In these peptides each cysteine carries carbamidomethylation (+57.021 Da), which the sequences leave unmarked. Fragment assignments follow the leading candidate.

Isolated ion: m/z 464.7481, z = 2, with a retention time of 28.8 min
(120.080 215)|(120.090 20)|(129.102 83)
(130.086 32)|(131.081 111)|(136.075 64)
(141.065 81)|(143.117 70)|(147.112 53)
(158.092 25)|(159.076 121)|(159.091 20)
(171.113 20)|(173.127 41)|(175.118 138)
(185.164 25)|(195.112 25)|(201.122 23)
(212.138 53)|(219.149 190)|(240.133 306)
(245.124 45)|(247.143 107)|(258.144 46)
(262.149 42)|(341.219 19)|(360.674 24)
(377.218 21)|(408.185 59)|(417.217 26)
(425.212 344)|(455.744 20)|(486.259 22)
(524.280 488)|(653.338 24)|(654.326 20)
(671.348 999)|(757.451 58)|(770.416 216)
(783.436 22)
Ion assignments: y5 = 671.35; y4 = 524.28; y3 = 425.21; b3-H2O = 240.13; y6 = 770.42; imm F = 120.08; int VF-CO = 219.15; y1 = 175.12; b2 = 159.08; a2 = 131.08; int VF = 247.14; b2-H2O = 141.07; imm Y = 136.08; y3-NH3 = 408.19; b3 = 258.14; y2-NH3 = 245.12; y2 = 262.15; int TV-CO = 173.13; y1-NH3 = 158.09; y5-H2O = 653.34; int TV = 201.12; y5-NH3 = 654.33; precursor-H2O++ = 455.74
Top hit: GTVFVYSR
Reliability: 99%
Chemical formula: C43H65N11O12
Bond coverage: 6 of 7
Source protein: Transcription elongation factor SPT5 (spt-5, Q21338)
Species: Caenorhabditis elegans
Precursor neutral mass: 927.482 Da

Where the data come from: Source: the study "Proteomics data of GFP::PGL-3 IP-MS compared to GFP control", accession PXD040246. Source species: Caenorhabditis elegans. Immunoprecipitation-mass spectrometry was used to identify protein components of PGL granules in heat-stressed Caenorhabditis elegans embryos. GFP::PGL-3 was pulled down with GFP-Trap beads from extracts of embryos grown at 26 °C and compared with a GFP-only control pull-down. Experimental condition: material: embryos; treatment: heat stress (26 °C); extract: GFP-Trap immunoprecipitation. Proteolysis: trypsin. Peptides were fragmented with HCD and the spectra were recorded on Orbitrap Exploris 480.